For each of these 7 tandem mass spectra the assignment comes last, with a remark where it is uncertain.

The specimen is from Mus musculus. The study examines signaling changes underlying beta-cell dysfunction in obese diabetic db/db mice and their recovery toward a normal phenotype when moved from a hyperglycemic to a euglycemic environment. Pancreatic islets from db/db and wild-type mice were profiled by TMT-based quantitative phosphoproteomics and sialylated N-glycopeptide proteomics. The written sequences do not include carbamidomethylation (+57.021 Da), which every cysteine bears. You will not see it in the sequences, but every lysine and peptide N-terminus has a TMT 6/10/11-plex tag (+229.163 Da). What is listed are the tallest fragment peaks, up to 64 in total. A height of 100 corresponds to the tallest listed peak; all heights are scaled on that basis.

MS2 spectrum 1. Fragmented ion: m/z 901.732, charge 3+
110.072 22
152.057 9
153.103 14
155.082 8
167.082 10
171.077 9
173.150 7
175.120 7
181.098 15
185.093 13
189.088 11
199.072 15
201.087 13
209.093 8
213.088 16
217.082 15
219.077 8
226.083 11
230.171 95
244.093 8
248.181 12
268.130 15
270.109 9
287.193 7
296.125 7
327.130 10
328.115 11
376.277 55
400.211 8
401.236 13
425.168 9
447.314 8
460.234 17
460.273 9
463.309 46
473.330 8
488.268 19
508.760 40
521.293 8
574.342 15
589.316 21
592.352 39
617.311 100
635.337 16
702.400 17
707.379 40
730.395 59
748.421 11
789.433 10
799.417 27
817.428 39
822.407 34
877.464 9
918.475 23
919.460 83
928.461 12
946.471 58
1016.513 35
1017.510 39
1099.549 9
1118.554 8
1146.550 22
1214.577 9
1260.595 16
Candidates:
1. GNSELSEAENMDT[+79.9663]PPDDESK - confident, 99%
Mods: phosphorylation on T13 | Calculated mass: 2702.1672 Da | Protein match: Interleukin enhancer-binding factor 3 (Ilf3, Q9Z1X4) | Observed mass: 2702.174 Da | Residues whose order the peaks leave open: M11-T13
Ions assigned: 617.311 b4; 230.171 intact tag; 919.460 y6; 730.395 b5; 946.471 b7; 376.277 y1; 463.309 y2; 508.760 y7^2+; 707.379 y4; 1017.510 b8; 817.428 b6; 592.352 y3; 1016.513 y7; 822.407 y5; 799.417 b6-H2O; 918.475 a7; 1146.550 b9; 589.316 a4; 488.268 b3; 702.400 a5; 460.234 y6^2+; 1260.595 b10; 213.088 PD internal; 199.072 SE-H2O internal; 217.082 SE internal; 574.342 y3-H2O; 185.093 PD-CO internal; 201.087 EA internal; 401.236 b2; 928.461 b7-H2O; 226.083 EN-H2O internal; 189.088 SE-CO internal; 328.115 PDD internal; 789.433 a6; 1214.577 y9-H3PO4; 425.168 PPDD internal; 1099.549 y8-H3PO4; 460.273 a3; 1118.554 a9; 244.093 EN internal; 287.193 b1

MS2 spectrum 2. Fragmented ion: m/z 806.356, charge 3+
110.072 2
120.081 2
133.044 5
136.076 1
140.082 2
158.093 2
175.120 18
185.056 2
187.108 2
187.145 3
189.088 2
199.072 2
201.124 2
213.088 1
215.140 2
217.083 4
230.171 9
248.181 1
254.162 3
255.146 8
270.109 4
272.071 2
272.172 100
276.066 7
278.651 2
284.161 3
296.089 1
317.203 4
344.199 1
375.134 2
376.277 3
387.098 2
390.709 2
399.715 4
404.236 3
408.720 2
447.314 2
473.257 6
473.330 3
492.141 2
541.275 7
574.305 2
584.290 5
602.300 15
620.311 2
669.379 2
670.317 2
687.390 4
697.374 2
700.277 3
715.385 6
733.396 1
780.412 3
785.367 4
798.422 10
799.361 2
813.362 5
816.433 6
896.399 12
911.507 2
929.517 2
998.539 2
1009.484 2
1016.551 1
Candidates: not identified
Observed mass: 2416.046 Da

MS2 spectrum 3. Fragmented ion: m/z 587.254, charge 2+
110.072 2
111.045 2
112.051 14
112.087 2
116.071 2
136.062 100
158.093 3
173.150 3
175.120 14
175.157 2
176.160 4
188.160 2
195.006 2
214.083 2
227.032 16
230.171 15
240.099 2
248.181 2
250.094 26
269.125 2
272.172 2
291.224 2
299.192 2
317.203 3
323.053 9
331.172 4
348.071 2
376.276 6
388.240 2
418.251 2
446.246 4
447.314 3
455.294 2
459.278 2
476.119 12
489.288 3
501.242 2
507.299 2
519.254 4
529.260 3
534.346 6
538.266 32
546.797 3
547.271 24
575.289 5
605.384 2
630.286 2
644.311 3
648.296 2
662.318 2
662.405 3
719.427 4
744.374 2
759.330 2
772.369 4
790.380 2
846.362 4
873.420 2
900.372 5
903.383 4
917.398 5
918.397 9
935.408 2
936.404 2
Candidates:
1. SEES[+79.9663]QER - confident, 99%
Mods: phosphorylation on S4 | Calculated mass: 1172.4914 Da | Protein match: Secretogranin-1 (Chgb, P16014) | Observed mass: 1172.493 Da | Residues whose order the peaks leave open: S4-E6
Ions assigned: 538.266 precursor-H3PO4^2+; 230.171 intact tag; 175.120 y1; 575.289 b3; 446.246 b2; 772.369 b5-H3PO4; 158.093 y1-NH3; 644.311 b4-H3PO4; 317.203 b1; 630.286 y5-H3PO4; 112.087 R-NH3 immonium; 501.242 y4-H3PO4; 418.251 a2; 759.330 y6-H3PO4

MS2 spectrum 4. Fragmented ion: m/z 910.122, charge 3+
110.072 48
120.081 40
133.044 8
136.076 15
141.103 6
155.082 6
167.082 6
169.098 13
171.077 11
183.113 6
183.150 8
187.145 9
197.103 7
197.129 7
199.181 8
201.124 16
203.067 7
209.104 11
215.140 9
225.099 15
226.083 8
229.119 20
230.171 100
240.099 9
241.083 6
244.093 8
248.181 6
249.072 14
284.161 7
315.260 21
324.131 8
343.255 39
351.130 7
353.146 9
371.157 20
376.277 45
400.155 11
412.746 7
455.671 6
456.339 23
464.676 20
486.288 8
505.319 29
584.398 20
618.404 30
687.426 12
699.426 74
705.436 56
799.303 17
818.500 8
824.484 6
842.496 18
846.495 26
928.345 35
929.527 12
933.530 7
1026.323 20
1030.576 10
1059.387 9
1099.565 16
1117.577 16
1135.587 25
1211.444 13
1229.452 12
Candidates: unidentified
Observed mass: 2727.344 Da

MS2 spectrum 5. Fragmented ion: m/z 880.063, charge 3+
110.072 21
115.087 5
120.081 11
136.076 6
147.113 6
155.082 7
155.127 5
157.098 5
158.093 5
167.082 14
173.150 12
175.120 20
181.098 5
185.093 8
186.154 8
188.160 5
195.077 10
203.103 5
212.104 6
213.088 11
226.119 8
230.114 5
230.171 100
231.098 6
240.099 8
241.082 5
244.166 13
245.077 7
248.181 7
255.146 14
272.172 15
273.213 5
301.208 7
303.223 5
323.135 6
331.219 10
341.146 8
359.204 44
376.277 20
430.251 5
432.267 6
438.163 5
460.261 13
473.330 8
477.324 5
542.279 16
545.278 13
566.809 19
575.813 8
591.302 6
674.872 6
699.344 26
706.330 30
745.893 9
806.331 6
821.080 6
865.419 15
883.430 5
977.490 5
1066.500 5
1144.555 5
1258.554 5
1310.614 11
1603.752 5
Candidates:
1. TEMDKS[+79.9663]PFNS[+79.9663]PSPQDSPR - leaning, 65%
2. TEMDKS[+79.9663]PFNSPS[+79.9663]PQDSPR - doubtful, 30%
Protein match: Nuclear factor 1 C-type (Nfic, P70255) | Observed mass: 2637.167 Da
Ions assigned (best match): 230.171 intact tag; 359.204 y3; 706.330 b4; 699.344 y6; 175.120 y1; 566.809 b6-H3PO4^2+; 865.419 y8-H2O; 272.172 y2; 255.146 y2-NH3; 460.261 b2; 120.081 F immonium; 1310.614 b7-NH3; 331.219 b1; 745.893 b9-H3PO4^2+; 341.146 PQD internal; 432.267 a2; 591.302 b3; 158.093 y1-NH3; 303.223 a1; 883.430 y8; 1066.500 y10-H3PO4

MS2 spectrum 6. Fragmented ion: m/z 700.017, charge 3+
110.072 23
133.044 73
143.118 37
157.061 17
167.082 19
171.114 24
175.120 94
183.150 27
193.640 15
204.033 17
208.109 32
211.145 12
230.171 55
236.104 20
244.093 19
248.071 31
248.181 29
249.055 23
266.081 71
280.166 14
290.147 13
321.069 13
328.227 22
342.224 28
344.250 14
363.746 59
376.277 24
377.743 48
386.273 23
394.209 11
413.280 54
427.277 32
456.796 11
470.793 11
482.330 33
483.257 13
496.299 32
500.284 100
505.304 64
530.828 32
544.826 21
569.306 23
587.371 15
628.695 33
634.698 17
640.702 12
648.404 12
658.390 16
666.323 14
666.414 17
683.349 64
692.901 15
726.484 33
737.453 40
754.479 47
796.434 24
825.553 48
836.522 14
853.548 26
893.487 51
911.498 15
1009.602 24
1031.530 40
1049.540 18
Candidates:
1. RIPSAVSS[+79.9663]PLNS[+79.9663]PLDR - fairly confident, 95%
Mods: phosphorylation on S8 and phosphorylation on S12 | Calculated mass: 2097.0224 Da | Protein match: Nuclear pore complex protein Nup153 (Nup153, E9Q3G8) | Observed mass: 2097.029 Da | Residues whose order the peaks leave open: I2-S4, S8-S12, P13-L14
Ions assigned: 500.284 y4; 175.120 y1; 505.304 b8-H3PO4^2+; 683.349 y6-H3PO4; 230.171 intact tag; 893.487 y8-H3PO4; 377.743 b5^2+; 825.553 a6; 754.479 b5; 737.453 b5-NH3; 143.118 AV-CO internal; 482.330 b2-NH3; 726.484 a5; 427.277 b6^2+; 342.224 b4^2+; 183.150 IP-CO internal; 853.548 b6; 796.434 y7-H3PO4; 1009.602 b8-H3PO4; 171.114 AV internal; 569.306 y5-H3PO4; 386.273 b1; 666.414 b4-NH3; 193.640 b1^2+; 836.522 b6-NH3; 483.257 y4-NH3; 290.147 y2; 211.145 IP internal; 470.793 b7^2+

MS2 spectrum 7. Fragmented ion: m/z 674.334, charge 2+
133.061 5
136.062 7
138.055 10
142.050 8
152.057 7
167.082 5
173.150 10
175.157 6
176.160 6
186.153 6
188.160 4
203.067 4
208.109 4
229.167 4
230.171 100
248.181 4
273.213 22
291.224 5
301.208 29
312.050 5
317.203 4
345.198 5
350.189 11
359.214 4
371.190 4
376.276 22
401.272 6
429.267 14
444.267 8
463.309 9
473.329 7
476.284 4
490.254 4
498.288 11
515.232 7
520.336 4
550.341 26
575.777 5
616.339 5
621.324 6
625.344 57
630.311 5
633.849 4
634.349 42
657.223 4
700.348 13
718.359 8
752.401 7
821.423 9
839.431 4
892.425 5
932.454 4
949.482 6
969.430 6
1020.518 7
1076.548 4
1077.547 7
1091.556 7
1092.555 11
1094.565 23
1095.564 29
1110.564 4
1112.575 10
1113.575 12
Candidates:
1. AQS[+79.9663]SDSSK - fairly confident, 95%
Mods: phosphorylation on S3 | Calculated mass: 1346.6485 Da | Protein match: Vacuolar protein sorting-associated protein 51 homolog (Vps51, Q3UVL4) | Observed mass: 1346.653 Da | Residues whose order the peaks leave open: S4-D5
Ions assigned: 230.171 intact tag; 625.344 precursor-H3PO4^2+; 301.208 b1; 550.341 y3; 273.213 a1; 376.276 y1; 429.267 b2; 700.348 b5-H3PO4; 498.288 b3-H3PO4; 821.423 y6-H3PO4; 463.309 y2; 515.232 y7-H2O^2+; 752.401 y5; 401.272 a2; 949.482 y7-H3PO4